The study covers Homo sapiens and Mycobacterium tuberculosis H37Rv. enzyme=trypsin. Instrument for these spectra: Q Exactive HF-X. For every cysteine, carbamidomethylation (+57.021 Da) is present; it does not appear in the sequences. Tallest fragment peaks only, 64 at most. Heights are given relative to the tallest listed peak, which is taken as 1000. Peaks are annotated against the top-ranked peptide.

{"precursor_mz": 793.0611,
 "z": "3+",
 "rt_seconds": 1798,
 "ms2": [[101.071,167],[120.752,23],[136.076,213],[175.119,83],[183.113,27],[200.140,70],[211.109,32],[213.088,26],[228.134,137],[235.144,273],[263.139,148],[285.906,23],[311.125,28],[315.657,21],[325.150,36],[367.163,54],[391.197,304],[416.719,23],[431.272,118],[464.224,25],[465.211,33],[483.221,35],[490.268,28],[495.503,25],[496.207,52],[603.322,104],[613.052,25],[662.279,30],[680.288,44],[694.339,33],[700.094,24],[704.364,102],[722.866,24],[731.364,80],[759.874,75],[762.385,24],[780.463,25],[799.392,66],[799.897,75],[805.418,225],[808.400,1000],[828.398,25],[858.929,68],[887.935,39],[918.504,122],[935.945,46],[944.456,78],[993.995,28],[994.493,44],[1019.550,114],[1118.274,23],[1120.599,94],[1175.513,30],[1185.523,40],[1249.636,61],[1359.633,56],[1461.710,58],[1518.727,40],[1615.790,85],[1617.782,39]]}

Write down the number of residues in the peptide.
Residue count: 23.

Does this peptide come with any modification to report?
None.

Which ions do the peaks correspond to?
101.071 -> imm(Q) | 136.076 -> imm(Y) | 175.119 -> y1 | 200.140 -> internal-VQ-CO | 213.088 -> internal-PD | 228.134 -> internal-VQ | 235.144 -> a2 | 263.139 -> b2 | 367.163 -> internal-PGPD | 391.197 -> b3 | 431.272 -> y4 | 490.268 -> b4 | 496.207 -> internal-PGPDE | 603.322 -> y6 | 704.364 -> y7 | 731.364 -> y14^2 | 759.874 -> y15^2 | 762.385 -> b7 | 799.392 -> y16-H2O^2 | 799.897 -> y16-NH3^2 | 805.418 -> y8 | 808.400 -> y16^2 | 858.929 -> y17^2 | 918.504 -> y9 | 935.945 -> y19-NH3^2 | 944.456 -> y19^2 | 993.995 -> y20^2 | 994.493 -> y20^2 isotope | 1019.550 -> y10 | 1120.599 -> y11 | 1249.636 -> y12 | 1461.710 -> y14 | 1518.727 -> y15 | 1615.790 -> y16

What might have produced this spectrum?
YVQVNGTPGPDETTLTTGDAGKR [99%]

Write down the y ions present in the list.
y1, y4, y6, y7, y8, y9, y10, y11, y12, y14, y15, y16, y17, y19 and y20.

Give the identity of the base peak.
m/z 808.400 is due to y16^2, that is, the last 16 residues (PGPDETTLTTGDAGKR), charge 2+.

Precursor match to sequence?
Compared with the calculated m/z (793.0592), the error amounts to +2.4 ppm.